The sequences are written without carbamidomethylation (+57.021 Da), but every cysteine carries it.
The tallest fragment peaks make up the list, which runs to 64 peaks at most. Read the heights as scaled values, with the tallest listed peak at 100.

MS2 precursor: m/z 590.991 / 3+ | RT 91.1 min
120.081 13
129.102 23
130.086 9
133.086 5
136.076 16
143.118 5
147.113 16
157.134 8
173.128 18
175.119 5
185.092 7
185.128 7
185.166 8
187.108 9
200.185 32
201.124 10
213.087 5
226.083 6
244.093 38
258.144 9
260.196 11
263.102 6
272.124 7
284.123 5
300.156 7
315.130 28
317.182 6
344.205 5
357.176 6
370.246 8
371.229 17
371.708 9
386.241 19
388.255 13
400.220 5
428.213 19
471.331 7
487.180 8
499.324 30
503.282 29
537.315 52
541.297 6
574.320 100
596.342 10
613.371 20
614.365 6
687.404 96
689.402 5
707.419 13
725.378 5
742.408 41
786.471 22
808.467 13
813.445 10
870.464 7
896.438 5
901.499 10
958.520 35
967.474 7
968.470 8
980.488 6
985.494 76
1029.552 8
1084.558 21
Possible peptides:
* KSGLINEAGDVLADQIK | very high
Mods: none | Molecular formula: C76H131N21O27 | Calculated mass: 1769.9523 Da | Intensity explained: 75% | Bond coverage: 13 of 16 | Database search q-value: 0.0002 | Precursor neutral mass: 1769.951 Da
Peak annotations: 129.102 -> y1-H2O | 130.086 -> y1-NH3 | 147.113 -> y1 | 157.134 -> int. LA-CO | 185.128 -> int. LA | 226.083 -> int. NE-H2O | 244.093 -> int. NE | 258.144 -> int. SGL | 260.196 -> y2 | 272.124 -> int. GDV | 300.156 -> int. LAD | 315.130 -> int. NEA | 344.205 -> y6²⁺ | 357.176 -> int. INE | 370.246 -> y3-H2O | 371.229 -> y3-NH3 | 371.708 -> b7²⁺ | 386.241 -> b4 | 388.255 -> y3 | 428.213 -> int. INEA | 471.331 -> a5 | 499.324 -> b5 | 503.282 -> y4 | 574.320 -> y5 | 596.342 -> b6-NH3 | 613.371 -> b6 | 687.404 -> y6 | 725.378 -> b7-NH3 | 742.408 -> b7 | 786.471 -> y7 | 813.445 -> b8 | 870.464 -> b9 | 901.499 -> y8 | 958.520 -> y9 | 967.474 -> b10-H2O | 968.470 -> b10-NH3 | 985.494 -> b10 | 1029.552 -> y10 | 1084.558 -> b11

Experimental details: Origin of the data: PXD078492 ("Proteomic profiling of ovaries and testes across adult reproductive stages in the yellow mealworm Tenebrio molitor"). Material from Tenebrio molitor was analysed. Conditions of this sample: material: ovary; time: 1 days post-eclosion. The protease here was trypsin. Acquisition details: instrument Q Exactive HF, fragmentation HCD.